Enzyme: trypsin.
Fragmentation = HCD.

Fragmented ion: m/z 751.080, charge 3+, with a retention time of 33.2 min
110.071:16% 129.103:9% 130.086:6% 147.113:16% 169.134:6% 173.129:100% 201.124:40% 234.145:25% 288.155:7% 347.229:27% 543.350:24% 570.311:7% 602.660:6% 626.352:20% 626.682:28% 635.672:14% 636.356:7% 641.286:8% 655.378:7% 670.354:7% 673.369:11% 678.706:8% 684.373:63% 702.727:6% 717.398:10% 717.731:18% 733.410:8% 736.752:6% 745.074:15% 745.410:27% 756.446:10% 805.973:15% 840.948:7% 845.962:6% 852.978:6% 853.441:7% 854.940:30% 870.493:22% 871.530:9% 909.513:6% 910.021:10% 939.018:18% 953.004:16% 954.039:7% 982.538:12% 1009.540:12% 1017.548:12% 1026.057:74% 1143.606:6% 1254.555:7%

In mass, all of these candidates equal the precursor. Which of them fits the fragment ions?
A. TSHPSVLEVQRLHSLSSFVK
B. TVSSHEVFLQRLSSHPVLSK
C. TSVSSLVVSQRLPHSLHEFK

(B)

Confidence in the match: 0.99
Ions assigned: 173.129 a2 | 1026.057 y18 2+ | 684.373 y18 3+ | 201.124 b2 | 854.940 b15 2+ | 745.410 precursor-NH3 3+ | 347.229 y3 | 234.145 y2 | 543.350 y5 | 870.493 y15 2+ | 717.731 y19 3+ isotope | 939.018 y16 2+ | 147.113 y1 | 953.004 b17 2+ | 110.071 H immonium | 745.074 precursor-H2O 3+ | 805.973 y14 2+ | 982.538 y17 2+ | 1009.540 b18 2+ | 1017.548 y18-NH3 2+ | 717.398 y19 3+ | 756.446 y13 2+ | 129.103 y1-H2O | 641.286 b6 | 288.155 b3 | 130.086 y1-NH3